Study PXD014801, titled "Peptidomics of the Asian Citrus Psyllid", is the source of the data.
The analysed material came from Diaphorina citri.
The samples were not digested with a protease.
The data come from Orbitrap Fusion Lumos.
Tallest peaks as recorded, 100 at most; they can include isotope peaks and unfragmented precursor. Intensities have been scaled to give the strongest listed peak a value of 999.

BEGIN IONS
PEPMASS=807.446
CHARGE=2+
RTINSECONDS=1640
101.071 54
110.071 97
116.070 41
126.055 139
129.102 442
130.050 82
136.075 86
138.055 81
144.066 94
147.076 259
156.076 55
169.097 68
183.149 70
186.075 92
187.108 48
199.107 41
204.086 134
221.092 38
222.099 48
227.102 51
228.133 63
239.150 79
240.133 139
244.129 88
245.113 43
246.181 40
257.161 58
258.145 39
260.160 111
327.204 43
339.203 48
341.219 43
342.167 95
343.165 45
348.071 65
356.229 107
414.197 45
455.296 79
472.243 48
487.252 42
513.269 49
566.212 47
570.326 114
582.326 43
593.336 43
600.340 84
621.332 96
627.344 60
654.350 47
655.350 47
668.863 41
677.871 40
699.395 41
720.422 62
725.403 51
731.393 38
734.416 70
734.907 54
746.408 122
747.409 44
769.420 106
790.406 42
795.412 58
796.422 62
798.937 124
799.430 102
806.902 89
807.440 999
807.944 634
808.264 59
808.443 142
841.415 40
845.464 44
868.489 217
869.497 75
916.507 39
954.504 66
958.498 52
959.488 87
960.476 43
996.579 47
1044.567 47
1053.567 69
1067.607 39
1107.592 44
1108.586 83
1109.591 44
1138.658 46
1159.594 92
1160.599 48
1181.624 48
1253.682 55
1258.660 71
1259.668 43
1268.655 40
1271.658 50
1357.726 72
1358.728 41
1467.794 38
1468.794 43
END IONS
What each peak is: 101.07 imm Q | 130.05 y1-NH3 | 147.08 y1 | 239.15 b2-H2O | 240.13 b2-NH3 | 257.16 b2 | 260.16 y2 | 327.20 internal-QVV | 339.20 b3-NH3 | 356.23 b3 | 414.20 internal-VDQA | 455.30 b4 | 570.33 b5 | 627.34 b12++ | 668.86 b13-H2O++ | 677.87 b13++ | 725.40 b14-H2O++ | 734.42 b14++ | 746.41 y7 | 747.41 y7 isotope | 769.42 b7 | 798.94 parent-NH3++ | 807.44 parent++ | 807.94 parent++ isotope | 808.44 parent++ 2nd isotope | 845.46 y8 | 868.49 b8 | 869.50 b8 isotope | 916.51 y9 | 996.58 b9 | 1044.57 y10 | 1067.61 b10 | 1138.66 b11 | 1159.59 y11 | 1160.60 y11 isotope | 1253.68 b12 | 1258.66 y12 | 1259.67 y12 isotope | 1357.73 y13 | 1358.73 y13 isotope | 1467.79 b14 | 1468.79 b14 isotope
Proposed sequence: KQVVDQAVKAADTLQ (99%)
Modifications: none | Molecular formula: C69H120N20O24 | Matched intensity: 54% | Bond coverage: 13 of 14 | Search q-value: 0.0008 | Measured neutral mass: 1612.877 Da | Order not fixed by the main ion series: K1-Q2